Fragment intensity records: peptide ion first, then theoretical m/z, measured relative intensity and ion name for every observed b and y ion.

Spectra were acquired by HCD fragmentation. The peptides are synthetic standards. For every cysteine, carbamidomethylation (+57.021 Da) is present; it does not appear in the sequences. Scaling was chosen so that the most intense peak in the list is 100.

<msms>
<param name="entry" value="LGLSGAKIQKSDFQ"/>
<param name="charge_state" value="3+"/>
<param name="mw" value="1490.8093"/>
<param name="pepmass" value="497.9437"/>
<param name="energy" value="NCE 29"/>
<mz_values>689.870 604.817 171.113 661.359 147.076 561.301 294.145 865.441 752.357 624.299 284.197 497.272 627.382 532.790 496.204 993.536 371.229 409.172 599.843 1208.627</mz_values>
<intensity_values>100 86 34 31 28 24 18 9 8 7 6 6 5 4 3 3 2 1 1 1</intensity_values>
<assignment>"y13^2+" "y11^2+" "b2" "y12^2+" "y1" "y10^2+" "y2" "y7" "y6" "y5" "b3" "y8^2+" "b7" "y9^2+" "y4" "y8" "b4" "y3" "b12^2+" "y11"</assignment>
</msms>

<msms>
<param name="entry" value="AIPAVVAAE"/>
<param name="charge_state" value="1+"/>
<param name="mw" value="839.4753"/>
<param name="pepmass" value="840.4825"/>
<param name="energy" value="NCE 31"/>
<mz_values>656.361 452.287 622.392 551.355 693.429 353.218 389.203 148.060 488.271</mz_values>
<intensity_values>100 68 60 54 47 16 9 8 8</intensity_values>
<assignment>"y7" "b5" "b7" "b6" "b8" "b4" "y4" "y1" "y5"</assignment>
</msms>

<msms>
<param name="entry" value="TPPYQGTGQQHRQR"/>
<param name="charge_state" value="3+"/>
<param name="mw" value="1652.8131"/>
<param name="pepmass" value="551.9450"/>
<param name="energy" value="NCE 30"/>
<mz_values>728.364 679.837 199.108 598.306 534.276 776.890</mz_values>
<intensity_values>100 12 10 10 8 2</intensity_values>
<assignment>"y12^2+" "y11^2+" "b2" "y10^2+" "y9^2+" "y13^2+"</assignment>
</msms>

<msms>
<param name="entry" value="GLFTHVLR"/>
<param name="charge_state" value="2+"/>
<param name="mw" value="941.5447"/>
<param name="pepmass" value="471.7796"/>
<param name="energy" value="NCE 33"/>
<mz_values>625.378 524.330 772.446 262.669 313.193 386.727 387.271 175.119 288.203 171.113 318.181 443.269 419.229 556.288 655.356</mz_values>
<intensity_values>100 84 83 51 43 41 38 23 20 18 13 6 2 2 2</intensity_values>
<assignment>"y5" "y4" "y6" "y4^2+" "y5^2+" "y6^2+" "y3" "y1" "y2" "b2" "b3" "y7^2+" "b4" "b5" "b6"</assignment>
</msms>

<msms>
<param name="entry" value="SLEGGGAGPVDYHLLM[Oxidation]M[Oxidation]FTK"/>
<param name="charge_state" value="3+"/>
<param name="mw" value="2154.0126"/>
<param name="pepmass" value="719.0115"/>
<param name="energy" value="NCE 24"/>
<mz_values>913.434 977.956 201.123 792.383 884.923 763.873 856.413 827.902 330.166 608.299 665.812 387.187 572.267 1215.590 444.209 689.300 802.384 915.468 1052.527 147.113 248.160 501.230 1330.617</mz_values>
<intensity_values>100 79 57 57 27 21 17 15 14 6 5 4 3 3 2 2 2 2 2 1 1 1 1</intensity_values>
<assignment>"y17^2+" "y18^2+" "b2" "y13^2+" "y16^2+" "y12^2+" "y15^2+" "y14^2+" "b3" "y9^2+" "y10^2+" "b4" "b7" "y9" "b5" "y5" "y6" "y7" "y8" "y1" "y2" "b6" "y10"</assignment>
</msms>

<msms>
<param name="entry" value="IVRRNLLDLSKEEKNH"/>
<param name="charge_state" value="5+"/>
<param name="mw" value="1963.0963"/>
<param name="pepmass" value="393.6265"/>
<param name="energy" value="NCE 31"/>
<mz_values>490.804 320.206 376.748 436.217 156.077 433.290 656.300 270.120 392.701 492.759 527.257 550.273 263.185 398.215 547.346 328.842 479.956 590.862 264.132 871.427 291.147 654.909 784.395</mz_values>
<intensity_values>100 35 32 27 22 13 11 9 8 5 5 5 4 4 4 3 3 3 2 2 1 1 1</intensity_values>
<assignment>"b8^2+" "b5^2+" "b6^2+" "y7^2+" "y1" "b7^2+" "y5" "y2" "y6^2+" "y8^2+" "y4" "y9^2+" "b4^2+" "y3" "b9^2+" "y8^3+" "b12^3+" "b10^2+" "y4^2+" "y7" "y7^3+" "b11^2+" "y6"</assignment>
</msms>

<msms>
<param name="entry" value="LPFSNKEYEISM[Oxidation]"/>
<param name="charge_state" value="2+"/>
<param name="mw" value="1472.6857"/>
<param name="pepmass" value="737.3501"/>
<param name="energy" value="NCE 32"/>
<mz_values>253.085 166.053 1108.531 211.144 366.169 1221.615 554.769 680.808 816.425 1116.488 1263.556 358.213 559.287 687.382 979.488 445.245 1308.647 495.212 611.311 658.275 915.413 1029.456</mz_values>
<intensity_values>100 48 17 13 8 7 6 6 4 4 4 3 3 3 3 2 2 1 1 1 1 1</intensity_values>
<assignment>"y2" "y1" "b9" "b2" "y3" "b10" "b9^2+" "y11^2+" "b7" "y9" "y10" "b3" "b5" "b6" "b8" "b4" "b11" "y4" "b10^2+" "y5" "y7" "y8"</assignment>
</msms>

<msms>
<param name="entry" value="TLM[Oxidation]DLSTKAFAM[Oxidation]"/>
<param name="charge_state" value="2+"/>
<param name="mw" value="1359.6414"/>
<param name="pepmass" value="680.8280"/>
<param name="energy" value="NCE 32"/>
<mz_values>166.053 771.371 237.090 999.482 215.139 684.339 884.455 477.201 1146.517 583.291 384.159 977.497 590.285 455.196 573.762 362.174 598.305 1124.566 1195.603 489.252 677.317</mz_values>
<intensity_values>100 94 56 42 37 31 29 27 23 20 14 11 9 8 8 7 7 6 4 3 3</intensity_values>
<assignment>"y1" "y7" "y2" "y9" "b2" "y6" "y8" "b4" "y10" "y5" "y3" "b9" "b5" "y4" "y10^2+" "b3" "b11^2+" "b10" "b11" "b9^2+" "b6"</assignment>
</msms>

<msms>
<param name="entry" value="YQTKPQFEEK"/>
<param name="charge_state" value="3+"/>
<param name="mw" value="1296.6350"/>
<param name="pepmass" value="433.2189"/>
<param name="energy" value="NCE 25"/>
<mz_values>777.378 503.764 567.793 292.129 276.155 389.193 453.240 552.266 147.113 405.198 905.473 511.751 680.325</mz_values>
<intensity_values>100 94 38 30 17 15 11 11 9 4 4 2 2</intensity_values>
<assignment>"y6" "y8^2+" "y9^2+" "b2" "y2" "y6^2+" "y7^2+" "y4" "y1" "y3" "y7" "b8^2+" "y5"</assignment>
</msms>